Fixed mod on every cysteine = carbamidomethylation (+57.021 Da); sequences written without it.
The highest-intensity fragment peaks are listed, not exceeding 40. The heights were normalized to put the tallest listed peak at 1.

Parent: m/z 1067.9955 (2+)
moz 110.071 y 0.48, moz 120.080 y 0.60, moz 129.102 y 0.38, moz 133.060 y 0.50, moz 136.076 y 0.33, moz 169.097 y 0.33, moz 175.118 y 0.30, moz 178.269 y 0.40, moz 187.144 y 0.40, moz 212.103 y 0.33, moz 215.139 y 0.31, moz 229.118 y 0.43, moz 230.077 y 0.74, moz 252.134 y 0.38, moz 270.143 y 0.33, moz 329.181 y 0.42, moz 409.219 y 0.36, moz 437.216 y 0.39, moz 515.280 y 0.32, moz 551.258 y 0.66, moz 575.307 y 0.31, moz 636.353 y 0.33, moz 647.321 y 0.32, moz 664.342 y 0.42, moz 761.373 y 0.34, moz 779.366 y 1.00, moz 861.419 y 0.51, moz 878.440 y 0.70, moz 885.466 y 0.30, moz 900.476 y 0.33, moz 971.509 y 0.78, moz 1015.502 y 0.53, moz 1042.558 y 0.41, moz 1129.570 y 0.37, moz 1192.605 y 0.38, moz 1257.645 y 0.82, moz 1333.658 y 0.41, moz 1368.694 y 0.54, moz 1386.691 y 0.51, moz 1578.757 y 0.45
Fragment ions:
y1	175.118
y5	575.307
y10	1192.605
y13	1578.757
b2	230.077
y8-CH4SO	900.476
y9-CH4SO	1015.502
Rank 1: NDVDLQEEIDM(ox)LEASLER, probability 90%
PTMs: oxidation on M11
Calculated mass: 2133.9736 Da
Precursor error: +1.3 ppm
Intensity explained: 17%
Backbone bonds with an ion: 5 of 17
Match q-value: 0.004
Organism: Staphylococcus aureus
Neutral mass: 2133.976 Da
Order not fixed by the main ion series: N1-D2, V3-L5, Q6-E8, I9-E13, A14-E17

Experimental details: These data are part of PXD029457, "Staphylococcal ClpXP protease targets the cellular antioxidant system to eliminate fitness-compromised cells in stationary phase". The sample was taken from Staphylococcus aureus. Cleavage enzyme: trypsin. The measurements were made on Orbitrap Fusion Lumos.